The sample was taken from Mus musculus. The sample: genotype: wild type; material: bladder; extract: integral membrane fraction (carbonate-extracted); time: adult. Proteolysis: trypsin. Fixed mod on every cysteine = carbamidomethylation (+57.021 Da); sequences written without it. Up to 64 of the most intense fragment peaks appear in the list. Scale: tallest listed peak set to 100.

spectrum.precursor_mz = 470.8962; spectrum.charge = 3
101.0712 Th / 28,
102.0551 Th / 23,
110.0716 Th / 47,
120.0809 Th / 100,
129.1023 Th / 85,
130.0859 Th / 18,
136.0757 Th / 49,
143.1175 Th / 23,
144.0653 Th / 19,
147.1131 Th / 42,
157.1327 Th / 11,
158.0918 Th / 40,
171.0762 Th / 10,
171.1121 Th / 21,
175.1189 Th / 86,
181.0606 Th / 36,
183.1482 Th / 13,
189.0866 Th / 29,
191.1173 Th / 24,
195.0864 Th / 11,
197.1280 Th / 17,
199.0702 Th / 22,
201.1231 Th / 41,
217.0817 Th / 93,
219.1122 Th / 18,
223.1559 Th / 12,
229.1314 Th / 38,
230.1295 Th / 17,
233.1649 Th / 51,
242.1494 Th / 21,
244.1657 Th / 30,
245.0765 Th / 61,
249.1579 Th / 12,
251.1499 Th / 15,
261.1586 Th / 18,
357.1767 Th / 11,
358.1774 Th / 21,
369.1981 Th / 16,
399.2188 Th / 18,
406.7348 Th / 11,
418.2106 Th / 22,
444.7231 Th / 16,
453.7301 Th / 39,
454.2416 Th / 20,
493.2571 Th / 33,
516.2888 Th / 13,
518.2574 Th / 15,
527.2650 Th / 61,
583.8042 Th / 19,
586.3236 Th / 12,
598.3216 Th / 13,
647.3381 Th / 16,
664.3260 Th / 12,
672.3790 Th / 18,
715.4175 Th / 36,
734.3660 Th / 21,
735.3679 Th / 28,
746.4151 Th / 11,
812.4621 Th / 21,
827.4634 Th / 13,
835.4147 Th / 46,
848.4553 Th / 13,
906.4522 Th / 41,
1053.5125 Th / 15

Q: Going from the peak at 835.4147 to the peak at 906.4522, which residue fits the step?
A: The match is alanine (A): gap 71.0375, residue mass 71.0371.

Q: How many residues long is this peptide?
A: Its length is 12 residues.

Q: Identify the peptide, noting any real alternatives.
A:
1. DEIFATSKENEK (prob. 99%)

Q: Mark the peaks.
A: immonium E at 102.06; immonium F at 120.08; y1-18 at 129.10; y1-17 at 130.09; y1 at 147.11; a2 at 217.08; b2 at 245.08; y7^2+ at 418.21; y8-18^2+ at 444.72; y8^2+ at 453.73; y9-18^2+ at 518.26; y9^2+ at 527.27; y10^2+ at 583.80; y5 at 647.34; y6 at 734.37; y7 at 835.41; y8 at 906.45; y9 at 1053.51

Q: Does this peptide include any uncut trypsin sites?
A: The number of missed sites is 1: after K8.